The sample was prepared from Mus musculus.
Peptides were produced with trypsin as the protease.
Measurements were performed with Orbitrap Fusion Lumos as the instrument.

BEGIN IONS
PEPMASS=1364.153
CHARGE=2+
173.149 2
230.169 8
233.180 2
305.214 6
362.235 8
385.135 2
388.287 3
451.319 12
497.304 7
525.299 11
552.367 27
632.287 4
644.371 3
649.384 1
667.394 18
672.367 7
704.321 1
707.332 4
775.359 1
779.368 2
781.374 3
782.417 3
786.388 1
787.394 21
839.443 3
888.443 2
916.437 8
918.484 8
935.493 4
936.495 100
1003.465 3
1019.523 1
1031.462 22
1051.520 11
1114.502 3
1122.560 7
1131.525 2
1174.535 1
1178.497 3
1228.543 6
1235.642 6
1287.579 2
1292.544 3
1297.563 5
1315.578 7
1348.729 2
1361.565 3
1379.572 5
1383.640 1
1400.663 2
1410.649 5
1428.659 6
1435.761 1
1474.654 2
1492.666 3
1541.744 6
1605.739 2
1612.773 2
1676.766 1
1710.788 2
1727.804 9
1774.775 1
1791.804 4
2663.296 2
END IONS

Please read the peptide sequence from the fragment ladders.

Since the precursor at m/z 1364.153 has charge 2+, its neutral mass is 2726.291 Da.

y ladder as read from the C-terminus, with water plus a proton (19.018) as the base:
y1 451.319: +432.301 = K(+304.21)
y2 552.367: +101.048 = T
y3 667.394: +115.027 = D
y4 782.417: +115.023 = D
y5 839.443: +57.026 = G
y6 936.495: +97.052 = P
y7 1051.520: +115.025 = D
y8 1122.560: +71.040 = A
y9 1235.642: +113.082 = L/I
y10 1348.729: +113.087 = L/I
y11 1435.761: +87.032 = S
Delta (MH+ - last y): 1291.54 = an unassigned stretch

The b series is read from the N-terminus and starts from a proton (1.007):
b1 362.235: +361.228 = G with the terminal +304.21
b2 525.299: +163.064 = Y
b3 672.367: +147.068 = F
b4 787.394: +115.027 = D
b5 916.437: +129.043 = E
b6 1031.462: +115.025 = D
b7 1178.497: +147.035 = M(+15.99)
b8 1292.544: +114.047 = N
b9 1379.572: +87.028 = S
b10 1492.666: +113.094 = L/I
b11 1605.739: +113.073 = L/I
b12 1676.766: +71.027 = A
b13 1791.804: +115.038 = D

Peptide: (tmtpro)-GYFDEDM(ox)NSILADPGDDTK(tmtpro) | calculated mass: 2726.288 Da. The mass differences alone cannot distinguish L from I.

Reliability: 99%
Matched peaks:
451.319  y1
552.367  y2
667.394  y3
782.417  y4
839.443  y5
936.495  y6
1051.520  y7
1122.560  y8
1235.642  y9
1348.729  y10
1435.761  y11
362.235  b1
525.299  b2
672.367  b3
787.394  b4
916.437  b5
1031.462  b6
1178.497  b7
1292.544  b8
1379.572  b9
1492.666  b10
1605.739  b11
1676.766  b12
1791.804  b13
649.384  y3-H2O
918.484  y6-H2O
1174.535  y18-H2O 2+
1114.502  b7-CH4SO
1228.543  b8-CH4SO
1315.578  b9-CH4SO
1361.565  b9-H2O
1428.659  b10-CH4SO
1474.654  b10-H2O
1541.744  b11-CH4SO
1612.773  b12-CH4SO
1727.804  b13-CH4SO
1774.775  b13-NH3
497.304  a2
644.371  a3
888.443  a5
1003.465  a6
385.135  internal DPGD
305.214  whole tag